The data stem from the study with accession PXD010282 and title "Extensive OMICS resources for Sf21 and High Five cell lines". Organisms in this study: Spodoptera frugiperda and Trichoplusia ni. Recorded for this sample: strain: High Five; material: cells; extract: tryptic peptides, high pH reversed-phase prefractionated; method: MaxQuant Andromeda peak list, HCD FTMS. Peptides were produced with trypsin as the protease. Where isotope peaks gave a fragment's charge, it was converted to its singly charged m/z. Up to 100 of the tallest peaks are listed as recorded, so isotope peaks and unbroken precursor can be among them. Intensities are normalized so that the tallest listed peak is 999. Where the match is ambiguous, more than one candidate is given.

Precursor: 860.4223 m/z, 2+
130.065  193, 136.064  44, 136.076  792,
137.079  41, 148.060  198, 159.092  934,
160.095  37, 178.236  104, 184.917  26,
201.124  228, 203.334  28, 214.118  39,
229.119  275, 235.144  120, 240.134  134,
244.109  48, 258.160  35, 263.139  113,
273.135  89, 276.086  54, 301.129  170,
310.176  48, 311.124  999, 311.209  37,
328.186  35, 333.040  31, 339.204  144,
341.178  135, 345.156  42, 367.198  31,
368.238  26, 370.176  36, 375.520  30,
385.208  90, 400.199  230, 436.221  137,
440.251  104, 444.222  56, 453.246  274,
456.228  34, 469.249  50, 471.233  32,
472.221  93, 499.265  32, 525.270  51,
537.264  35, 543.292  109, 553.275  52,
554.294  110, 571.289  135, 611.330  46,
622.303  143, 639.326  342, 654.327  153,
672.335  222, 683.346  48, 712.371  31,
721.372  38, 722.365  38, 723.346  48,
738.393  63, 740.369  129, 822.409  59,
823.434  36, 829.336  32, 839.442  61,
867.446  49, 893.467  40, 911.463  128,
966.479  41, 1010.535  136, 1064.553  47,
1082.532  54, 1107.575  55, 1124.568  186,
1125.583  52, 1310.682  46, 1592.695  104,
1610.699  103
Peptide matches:
1. EVVGWTPAAVNWVYE | 0.99
Matched intensity: 71% | Protein's organism: Trichoplusia ni | Measured neutral mass: 1718.830 Da | Residues the ladder does not order: E1-V2, P7-A9, W12-V13
Assigned peaks: y2 311.124, imm(W) 159.092, imm(Y) 136.076, int PAAVNW 639.326, b2 229.119, int PAAVN 453.246, int VNW 400.199, a2 201.124, b6 672.335, y1 148.060, b11 1124.568, int NW 301.129, b6-H2O 654.327, int PAAV 339.204, b10 1010.535, b5 571.289, int PAA 240.134, b9 911.463, int VY-CO 235.144, int VY 263.139, a5 543.292, b4 385.208, int NW-CO 273.135, b8-H2O 822.409, int VGWT 444.222, b5-H2O 553.275, int GW 244.109, b3-H2O 310.176, int GWT 345.156, imm(Y) iso1 137.079, int VN 214.118, imm(W) iso1 160.095, b3 328.186, int VNWV 499.265, int AVNW 471.233, b4-H2O 367.198